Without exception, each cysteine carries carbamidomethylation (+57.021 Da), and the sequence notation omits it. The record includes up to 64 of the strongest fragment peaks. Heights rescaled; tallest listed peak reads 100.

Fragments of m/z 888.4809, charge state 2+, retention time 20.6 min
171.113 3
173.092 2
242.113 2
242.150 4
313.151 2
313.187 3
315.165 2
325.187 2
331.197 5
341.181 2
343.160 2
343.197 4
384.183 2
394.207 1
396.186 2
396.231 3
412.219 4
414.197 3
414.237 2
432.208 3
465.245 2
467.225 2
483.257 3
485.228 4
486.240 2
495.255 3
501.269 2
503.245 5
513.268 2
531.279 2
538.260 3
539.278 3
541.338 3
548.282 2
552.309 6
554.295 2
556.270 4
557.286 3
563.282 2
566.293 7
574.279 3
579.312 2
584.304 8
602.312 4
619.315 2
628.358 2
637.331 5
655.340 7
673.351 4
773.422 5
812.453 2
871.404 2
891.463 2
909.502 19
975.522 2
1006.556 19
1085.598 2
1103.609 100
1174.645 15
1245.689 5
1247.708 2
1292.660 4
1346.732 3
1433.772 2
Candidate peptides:
* AVATSTAAPPPPSSPLPSK [99%]
PTMs: none; Molecular formula: C79H130N20O26; Theoretical neutral mass: 1774.9465 Da; Matched intensity: 71%; Observed mass: 1774.947 Da; Stretches of unproven order: A1-V2, P12-S14, P15-L16, P17-K19
Fragment matches: y11 (1103.609); y9 (909.502); y10 (1006.556); y12 (1174.645); b7-18 (584.304); b8-18 (655.340); y11^2+ (552.309); y3 (331.197); y13 (1245.689); b7 (602.312); b4 (343.197); b8 (673.351); b5-18 (412.219); b3 (242.150); b2 (171.113); y3-18 (313.187); y14 (1346.732); y5 (541.338); b6-18 (513.268); y11-18 (1085.598); y8 (812.453); internal AT (173.092); b4-18 (325.187); b6 (531.279); y15 (1433.772); internal PPPPSS (563.282); internal TAAP (341.181); y12-17^2+ (579.312)

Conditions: The sample under study is from Homo sapiens. Recorded for this sample: run type: fraction series; strain: Hep3B; material: cells; health: hepatocellular carcinoma; method: Q Exactive, data-dependent LC-MS/MS; fraction: fraction 3. Fragmentation mode: HCD.